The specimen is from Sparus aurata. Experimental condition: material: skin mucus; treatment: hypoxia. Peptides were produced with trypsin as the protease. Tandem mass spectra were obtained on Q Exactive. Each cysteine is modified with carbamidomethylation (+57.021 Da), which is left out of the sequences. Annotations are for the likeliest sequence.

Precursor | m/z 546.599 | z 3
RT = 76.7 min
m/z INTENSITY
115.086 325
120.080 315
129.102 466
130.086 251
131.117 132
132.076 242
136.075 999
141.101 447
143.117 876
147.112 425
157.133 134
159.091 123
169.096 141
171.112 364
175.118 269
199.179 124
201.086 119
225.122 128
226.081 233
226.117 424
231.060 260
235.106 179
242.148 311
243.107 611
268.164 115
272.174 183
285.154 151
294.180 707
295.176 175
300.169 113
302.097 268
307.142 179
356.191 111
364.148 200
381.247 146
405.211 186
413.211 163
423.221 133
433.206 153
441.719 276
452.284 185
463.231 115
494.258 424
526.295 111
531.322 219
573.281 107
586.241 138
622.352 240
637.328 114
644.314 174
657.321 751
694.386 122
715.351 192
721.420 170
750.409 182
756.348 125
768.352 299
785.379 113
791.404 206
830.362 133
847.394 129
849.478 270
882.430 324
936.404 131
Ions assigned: 120.080 -> Imm-F, 129.102 -> y1-18, 130.086 -> y1-17, 136.075 -> Imm-Y, 143.117 -> a2, 147.112 -> y1, 171.112 -> b2, 201.086 -> internal-AE, 226.117 -> internal-PQ, 231.060 -> internal-DD, 235.106 -> internal-YA, 242.148 -> internal-QL, 243.107 -> internal-NQ, 285.154 -> b3, 294.180 -> y2, 356.191 -> internal-NQL, 364.148 -> internal-YAE, 405.211 -> y3-18, 413.211 -> b4, 423.221 -> y3, 433.206 -> y7-17(2+), 441.719 -> y7(2+), 494.258 -> y4, 526.295 -> b5, 657.321 -> y5, 756.348 -> b7, 768.352 -> y6-17, 785.379 -> y6, 882.430 -> y7
Matches: {"AVNQLDDPQYAEFK": "99%"}
Chemical formula: C73H108N18O25
Bond coverage: 11 of 13
Observed mass: 1636.775 Da
Order not shown by the fragments: A1-V2